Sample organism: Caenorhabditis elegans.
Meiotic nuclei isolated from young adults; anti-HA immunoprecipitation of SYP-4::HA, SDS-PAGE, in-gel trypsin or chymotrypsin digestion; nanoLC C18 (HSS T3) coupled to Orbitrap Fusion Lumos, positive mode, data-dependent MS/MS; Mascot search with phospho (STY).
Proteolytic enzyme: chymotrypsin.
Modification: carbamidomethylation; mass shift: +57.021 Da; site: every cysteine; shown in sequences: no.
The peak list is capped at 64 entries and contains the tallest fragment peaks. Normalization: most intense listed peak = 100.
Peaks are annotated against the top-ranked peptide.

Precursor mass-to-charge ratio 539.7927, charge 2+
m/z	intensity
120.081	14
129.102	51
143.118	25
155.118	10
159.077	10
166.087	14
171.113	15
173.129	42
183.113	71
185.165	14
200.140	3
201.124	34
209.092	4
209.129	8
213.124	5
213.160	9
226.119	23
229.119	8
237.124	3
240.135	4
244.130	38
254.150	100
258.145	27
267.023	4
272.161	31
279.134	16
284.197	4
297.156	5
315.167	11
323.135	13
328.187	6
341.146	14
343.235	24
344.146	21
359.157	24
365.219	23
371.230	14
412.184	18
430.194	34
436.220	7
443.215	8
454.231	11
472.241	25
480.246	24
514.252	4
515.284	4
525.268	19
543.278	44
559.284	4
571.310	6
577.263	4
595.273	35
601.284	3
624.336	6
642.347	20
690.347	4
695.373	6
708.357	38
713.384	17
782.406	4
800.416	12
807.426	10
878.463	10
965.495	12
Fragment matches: 166.09 = y1 +F; 237.12 = y2 +A; 365.22 = y3 +K; 480.25 = y4 +D; 595.27 = y5 +D; 708.36 = y6 +I; 807.43 = y7 +V; 878.46 = y8 +A; 965.50 = y9 +S; 201.12 = b2 +LS; 272.16 = b3 +A; 371.23 = b4 +V; 577.26 = y5-H2O; 690.35 = y6-H2O; 183.11 = b2-H2O; 254.15 = b3-H2O; 173.13 = a2; 343.24 = a4; 143.12 = internal-AV-CO; 159.08 = internal-SA; 171.11 = internal-AV; 185.17 = internal-VI-CO; 200.14 = internal-KA; 213.16 = internal-VI; 229.12 = internal-ID; 240.14 = internal-SAV-H2O; 244.13 = internal-DK; 258.15 = internal-SAV; 284.20 = internal-AVI; 315.17 = internal-DKA; 328.19 = internal-VID; 344.15 = internal-IDD; 359.16 = internal-DDK; 430.19 = internal-DDKA; 443.22 = internal-VIDD; 472.24 = internal-IDDK; 120.08 = imm(F)
Peptide call: LSAVIDDKAF (0.99)
Modifications: none | Molecular formula: C49H79N11O16 | Monoisotopic mass: 1077.5706 Da | Explained intensity: 70% | From protein: Multifunctional fusion protein (alh-6, G5EC31) | Location: 387-396 | Precursor neutral mass: 1077.571 Da